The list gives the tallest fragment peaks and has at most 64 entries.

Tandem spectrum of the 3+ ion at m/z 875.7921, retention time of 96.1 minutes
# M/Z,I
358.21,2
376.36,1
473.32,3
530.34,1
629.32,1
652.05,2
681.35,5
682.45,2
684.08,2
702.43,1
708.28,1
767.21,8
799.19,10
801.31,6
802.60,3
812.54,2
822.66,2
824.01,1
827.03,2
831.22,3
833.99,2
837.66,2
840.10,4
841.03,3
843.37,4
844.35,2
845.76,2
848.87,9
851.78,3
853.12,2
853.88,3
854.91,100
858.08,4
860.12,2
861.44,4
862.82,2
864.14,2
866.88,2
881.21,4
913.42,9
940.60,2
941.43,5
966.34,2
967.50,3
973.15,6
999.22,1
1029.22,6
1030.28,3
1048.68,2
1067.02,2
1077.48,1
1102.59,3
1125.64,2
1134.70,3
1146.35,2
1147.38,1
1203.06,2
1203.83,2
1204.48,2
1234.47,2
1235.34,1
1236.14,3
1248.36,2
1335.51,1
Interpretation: [+229.1629]-QATVGDIN[+0.9840]TERP[+15.9949]GMLDFTGK[+229.1629]
Estimated confidence: 0.55
Next best: [+229.1629]-QATVGDIN[+0.9840]TERPGM[+15.9949]LDFTGK[+229.1629] (0.25)
Protein: Acyl-CoA-binding protein (DBI, P07108)
Location: 34-53
Fragment annotation, assuming the first: y4 681.35, y4 13C 682.45, y12^2+ 799.19, b6 801.31, y14^2+ 913.42, b16^2+ 973.15, y17^2+ 1048.68, y19^2+ 1134.70

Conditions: Biological source: Homo sapiens. Experimental condition: run type: fraction series; material: hiPSC-derived pancreatic endocrine cells and adult pancreatic islets (mixed in TMT pool); extract: basic pH reversed-phase peptide fraction. The digestion used trypsin. Acquisition: CID on Orbitrap Fusion. Expect fragment mass errors of up to 0.5 m/z.